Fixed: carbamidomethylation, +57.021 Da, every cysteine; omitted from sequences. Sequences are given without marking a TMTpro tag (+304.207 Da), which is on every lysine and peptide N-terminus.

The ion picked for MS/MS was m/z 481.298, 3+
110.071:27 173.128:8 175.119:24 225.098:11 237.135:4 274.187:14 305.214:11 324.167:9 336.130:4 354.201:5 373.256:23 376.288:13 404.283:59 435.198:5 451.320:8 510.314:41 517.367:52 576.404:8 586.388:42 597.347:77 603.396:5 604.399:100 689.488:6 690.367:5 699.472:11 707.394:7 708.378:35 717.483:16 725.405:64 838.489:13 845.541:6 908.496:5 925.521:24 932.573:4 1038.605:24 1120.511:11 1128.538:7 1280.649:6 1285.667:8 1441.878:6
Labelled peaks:
175.119  y1 +R
274.187  y2 +V
373.256  y3 +V
510.314  y4 +H
597.347  y5 +S
725.405  y6 +Q
838.489  y7 +I
925.521  y8 +S
1038.605  y9 +L
404.283  b1 +V
517.367  b2 +L
604.399  b3 +S
717.483  b4 +I
845.541  b5 +Q
932.573  b6 +S
707.394  y6-H2O
708.378  y6-NH3
354.201  y6-H2O++
908.496  y8-NH3
586.388  b3-H2O
699.472  b4-H2O
376.288  a1
576.404  a3
689.488  a4
1441.878  precursor
225.098  internal SH
237.135  internal HV
324.167  internal SHV
110.071  imm. H
305.214  intact tag
Candidate peptides:
* VLSIQSHVVR, 99%
Monoisotopic mass: 1440.8737 Da | Matched intensity: 92% | Backbone bonds with an ion: 9 of 9 | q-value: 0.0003 | Observed mass: 1440.872 Da | Order taken from the database: none

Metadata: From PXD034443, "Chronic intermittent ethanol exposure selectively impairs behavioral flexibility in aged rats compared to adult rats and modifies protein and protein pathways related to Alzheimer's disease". Sample species: Rattus norvegicus. Conditions of this sample: material: hippocampus; time: aged (70 weeks old at start); tmt mix: ethanol gavage and water gavage rats; fraction: 15. The proteins had been digested by trypsin. MS used: Q Exactive HF.